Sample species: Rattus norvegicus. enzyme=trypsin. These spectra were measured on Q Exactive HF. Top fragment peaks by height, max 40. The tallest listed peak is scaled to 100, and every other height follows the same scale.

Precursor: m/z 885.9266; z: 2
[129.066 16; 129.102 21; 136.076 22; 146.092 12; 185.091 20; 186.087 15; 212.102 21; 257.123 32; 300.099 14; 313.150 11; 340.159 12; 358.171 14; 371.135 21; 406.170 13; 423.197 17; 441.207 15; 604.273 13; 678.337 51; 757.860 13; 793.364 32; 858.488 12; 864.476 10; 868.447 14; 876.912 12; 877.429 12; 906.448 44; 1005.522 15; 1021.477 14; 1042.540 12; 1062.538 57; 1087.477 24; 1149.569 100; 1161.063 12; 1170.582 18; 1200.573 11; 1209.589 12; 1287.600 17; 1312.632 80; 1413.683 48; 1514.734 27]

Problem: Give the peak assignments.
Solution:
m/z 129.066: b2+
m/z 129.102: y1-H2O+
m/z 136.076: Y immonium
m/z 186.087: internal GQ
m/z 257.123: b3+
m/z 340.159: b4-H2O+
m/z 358.171: b4+
m/z 441.207: b5-H2O+
m/z 604.273: b6-H2O+
m/z 678.337: y4+
m/z 757.860: y12++
m/z 793.364: y5+
m/z 876.912: prec-H2O++
m/z 906.448: y6+
m/z 1005.522: y7+
m/z 1062.538: y8+
m/z 1149.569: y9+
m/z 1312.632: y10+
m/z 1413.683: y11+
m/z 1514.734: y12+

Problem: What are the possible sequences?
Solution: AGQTTYSGVIDC[Nethylmaleimide]FRK
Estimated confidence: 0.99
Lower-ranked matches: none found

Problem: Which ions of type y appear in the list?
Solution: y4, y5, y6, y7, y8, y9, y10, y11 and y12.

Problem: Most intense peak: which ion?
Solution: m/z 1149.569 = y9+; the last 9 residues (SGVIDCFRK), charge 1+.

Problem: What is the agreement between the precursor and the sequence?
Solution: The m/z calculates to 885.9276, so the error is -1.1 ppm.

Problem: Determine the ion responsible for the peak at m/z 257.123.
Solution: m/z: 257.123 | Ion: b3+ | Description: the first 3 residues (AGQ), charge 1+